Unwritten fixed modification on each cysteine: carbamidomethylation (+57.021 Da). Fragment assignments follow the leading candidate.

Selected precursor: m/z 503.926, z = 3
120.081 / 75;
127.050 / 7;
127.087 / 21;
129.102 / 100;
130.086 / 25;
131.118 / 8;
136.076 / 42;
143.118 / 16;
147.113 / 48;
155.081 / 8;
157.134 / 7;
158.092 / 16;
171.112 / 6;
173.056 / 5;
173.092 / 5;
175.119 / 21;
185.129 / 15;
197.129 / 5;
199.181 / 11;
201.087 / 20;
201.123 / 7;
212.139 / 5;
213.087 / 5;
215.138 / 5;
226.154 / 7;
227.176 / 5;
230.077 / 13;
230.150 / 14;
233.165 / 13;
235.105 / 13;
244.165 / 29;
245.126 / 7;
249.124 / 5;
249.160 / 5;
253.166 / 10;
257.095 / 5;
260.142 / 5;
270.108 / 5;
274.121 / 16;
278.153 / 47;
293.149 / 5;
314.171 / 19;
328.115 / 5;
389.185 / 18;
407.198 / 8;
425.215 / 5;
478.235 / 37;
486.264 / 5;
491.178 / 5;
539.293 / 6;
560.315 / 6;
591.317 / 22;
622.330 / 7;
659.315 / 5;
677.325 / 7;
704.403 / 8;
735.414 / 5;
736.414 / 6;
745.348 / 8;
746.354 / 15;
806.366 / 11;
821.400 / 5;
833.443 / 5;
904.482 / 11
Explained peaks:
  120.081 immonium F
  129.102 y1-H2O
  130.086 y1-NH3
  147.113 y1
  230.077 b3
  260.142 y2-H2O
  278.153 y2
  314.171 internal-AEI
  389.185 y3-H2O
  407.198 y3
  478.235 y4
  591.317 y5
  659.315 b7-H2O
  677.325 b7
  704.403 y6
  806.366 b8
  833.443 y7
  904.482 y8
Possible sequences:
#1 GGDFTKAEIIAEMK (confidence 99%)
Modifications: none | Chemical formula: C66H108N16O22S | Calculated monoisotopic mass: 1508.7545 Da | Matched intensity: 51% | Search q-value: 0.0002 | Protein: Hemin-binding protein B (hbpB, Q73L11) | Residues: 265-278 | Species: Treponema denticola | Order not shown by the fragments: G1-D3, F4-K6

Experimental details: This one is from Treponema denticola ATCC 35405. Protease for the digest: trypsin. Mass spectrometer: Q Exactive.